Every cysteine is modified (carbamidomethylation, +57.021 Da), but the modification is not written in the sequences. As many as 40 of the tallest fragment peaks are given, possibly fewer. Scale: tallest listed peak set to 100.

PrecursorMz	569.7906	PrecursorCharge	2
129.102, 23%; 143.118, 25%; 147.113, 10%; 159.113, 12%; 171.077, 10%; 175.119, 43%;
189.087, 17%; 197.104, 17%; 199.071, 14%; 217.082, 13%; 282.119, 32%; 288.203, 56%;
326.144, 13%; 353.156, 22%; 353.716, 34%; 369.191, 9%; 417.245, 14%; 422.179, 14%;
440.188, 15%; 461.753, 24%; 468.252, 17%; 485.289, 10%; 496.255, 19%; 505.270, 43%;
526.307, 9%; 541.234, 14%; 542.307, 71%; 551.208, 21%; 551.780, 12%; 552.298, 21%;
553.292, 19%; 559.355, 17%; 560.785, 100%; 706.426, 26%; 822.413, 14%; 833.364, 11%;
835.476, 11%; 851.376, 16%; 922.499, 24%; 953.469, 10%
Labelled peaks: [(175.119, "y1"), (288.203, "y2"), (417.245, "y3"), (559.355, "y4"), (706.426, "y5"), (353.716, "y5(2+)"), (922.499, "y7"), (461.753, "y7(2+)"), (505.270, "y8(2+)"), (217.082, "b2"), (851.376, "b7"), (199.071, "b2-18"), (353.156, "b6-17(2+)"), (833.364, "b7-18"), (189.087, "a2"), (560.785, "p-18(2+)")]
Top hit: ESSEFK[Methyl]EIR
P(correct): 90%
Modifications: methylation on K6
Formula: C49H79N13O18
Bonds covered: 7 of 8
Observed mass: 1137.567 Da

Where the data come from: Conditions of this sample: organism: Metallosphaera javensis; material: whole cells; treatment: none (host monoculture). Proteins were digested with trypsin. Acquisition details: instrument Orbitrap Exploris 480, fragmentation HCD.